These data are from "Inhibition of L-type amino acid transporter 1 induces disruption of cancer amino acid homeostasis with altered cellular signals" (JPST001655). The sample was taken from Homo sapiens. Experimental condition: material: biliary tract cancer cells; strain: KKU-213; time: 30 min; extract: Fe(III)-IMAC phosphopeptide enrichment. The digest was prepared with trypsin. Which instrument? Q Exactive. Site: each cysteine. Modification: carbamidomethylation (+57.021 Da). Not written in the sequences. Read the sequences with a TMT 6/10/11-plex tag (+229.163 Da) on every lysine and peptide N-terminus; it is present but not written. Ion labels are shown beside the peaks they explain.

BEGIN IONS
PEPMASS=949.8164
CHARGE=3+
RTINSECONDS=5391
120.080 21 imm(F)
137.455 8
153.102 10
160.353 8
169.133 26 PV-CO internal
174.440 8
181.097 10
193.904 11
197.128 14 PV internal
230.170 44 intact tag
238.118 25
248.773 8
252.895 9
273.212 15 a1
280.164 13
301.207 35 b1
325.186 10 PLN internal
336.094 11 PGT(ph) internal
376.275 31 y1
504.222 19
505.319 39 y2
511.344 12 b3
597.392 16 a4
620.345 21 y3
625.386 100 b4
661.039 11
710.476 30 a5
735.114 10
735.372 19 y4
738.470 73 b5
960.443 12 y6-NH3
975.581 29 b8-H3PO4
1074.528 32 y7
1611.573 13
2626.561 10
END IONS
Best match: APLNIPGT(ph)PVLEDFPQNDDEK
Probability correct: 99%
Modified residues: phosphorylation on T8; Molecular formula: C118[13C]8H198N27[15N]2O43P; Calculated monoisotopic mass: 2846.4145 Da; Precursor error: +4.5 ppm; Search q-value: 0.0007; Protein match: Condensin complex subunit 2 (NCAPH, Q15003); Protein positions: 42-62; Species: Homo sapiens